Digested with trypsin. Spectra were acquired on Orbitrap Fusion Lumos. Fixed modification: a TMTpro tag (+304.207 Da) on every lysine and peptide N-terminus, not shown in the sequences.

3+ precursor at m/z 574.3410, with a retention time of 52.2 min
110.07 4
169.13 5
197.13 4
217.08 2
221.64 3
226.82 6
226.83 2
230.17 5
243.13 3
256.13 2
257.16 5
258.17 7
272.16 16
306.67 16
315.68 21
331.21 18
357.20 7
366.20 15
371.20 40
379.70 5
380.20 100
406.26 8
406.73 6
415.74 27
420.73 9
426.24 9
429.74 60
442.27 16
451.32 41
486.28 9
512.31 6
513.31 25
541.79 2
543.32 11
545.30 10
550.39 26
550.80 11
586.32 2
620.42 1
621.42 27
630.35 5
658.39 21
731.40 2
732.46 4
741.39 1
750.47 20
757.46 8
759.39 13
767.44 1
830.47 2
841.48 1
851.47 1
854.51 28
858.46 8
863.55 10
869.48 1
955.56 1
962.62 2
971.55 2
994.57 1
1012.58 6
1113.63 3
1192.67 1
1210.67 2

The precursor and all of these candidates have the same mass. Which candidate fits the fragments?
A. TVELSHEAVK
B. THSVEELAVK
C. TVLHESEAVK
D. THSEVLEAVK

D; THSEVLEAVK. Matched b and y ions by option: 10 for A, 14 for B, 10 for C and 20 for D.

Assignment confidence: firm
Peak labels:
immonium H	110.07
internal SE	217.08
internal LE	243.13
b2++	272.16
b3-H2O++	306.67
b3++	315.68
b4-H2O++	371.20
b4++	380.20
b1	406.26
b5-H2O++	420.73
b5++	429.74
y1	451.32
b6++	486.28
b7-H2O++	541.79
b2	543.32
y2	550.39
b7++	550.80
b8++	586.32
y3	621.42
b3	630.35
y9++	658.39
a4	731.40
y4-H2O	732.46
b4-H2O	741.39
y4	750.47
b4	759.39
a5	830.47
b5	858.46
y5	863.55
y6	962.62
b6	971.55
Probably co-isolated: HAPTGTPVLVDGVR, 3+, precursor 575.00. Ions: y3 331.21, b2 513.31, y5 545.30, y7 757.46, y8 854.51, b6 869.48, y9 955.56, y10 1012.58, y11 1113.63, y12 1210.67